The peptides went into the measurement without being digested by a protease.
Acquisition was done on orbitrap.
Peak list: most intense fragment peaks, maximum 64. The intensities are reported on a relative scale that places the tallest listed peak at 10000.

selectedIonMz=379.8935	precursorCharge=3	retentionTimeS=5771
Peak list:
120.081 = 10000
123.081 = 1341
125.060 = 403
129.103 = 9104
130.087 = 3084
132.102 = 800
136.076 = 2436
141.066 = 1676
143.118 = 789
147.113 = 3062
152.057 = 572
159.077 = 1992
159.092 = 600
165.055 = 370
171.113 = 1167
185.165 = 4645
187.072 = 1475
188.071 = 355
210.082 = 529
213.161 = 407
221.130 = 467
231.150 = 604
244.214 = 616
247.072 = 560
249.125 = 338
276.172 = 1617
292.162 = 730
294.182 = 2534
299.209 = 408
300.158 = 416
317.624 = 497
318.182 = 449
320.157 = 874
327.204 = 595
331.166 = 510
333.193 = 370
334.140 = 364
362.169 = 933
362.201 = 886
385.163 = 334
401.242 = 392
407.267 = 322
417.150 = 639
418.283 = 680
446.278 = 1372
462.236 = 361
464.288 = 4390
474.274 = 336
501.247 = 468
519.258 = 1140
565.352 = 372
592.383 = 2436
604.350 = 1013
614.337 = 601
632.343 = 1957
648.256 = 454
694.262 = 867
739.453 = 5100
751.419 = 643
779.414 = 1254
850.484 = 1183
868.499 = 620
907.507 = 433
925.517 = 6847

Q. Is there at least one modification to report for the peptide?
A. No, nothing to report.

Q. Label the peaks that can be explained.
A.
  147.113 y1
  294.182 y2
  407.267 y3
  464.288 y4
  592.383 y5
  739.453 y6
  868.499 y7
  925.517 y8
  213.161 b2
  129.103 y1-H2O
  130.087 y1-NH3
  276.172 y2-H2O
  446.278 y4-H2O
  850.484 y7-H2O
  907.507 y8-H2O
  185.165 a2
  143.118 internal IG-CO
  159.077 internal GE-CO
  171.113 internal IG
  187.072 internal GE
  299.209 internal KGL
  300.158 internal IGE
  318.182 internal GLF
  333.193 internal FKG
  334.140 internal GEF
  462.236 internal GEFK
  120.081 immonium F

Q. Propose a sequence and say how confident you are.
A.
  VIGEFKGLFK, confident

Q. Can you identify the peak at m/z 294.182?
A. m/z 294.182 is labelled y2, which refers to the last 2 residues (FK), charge 1+.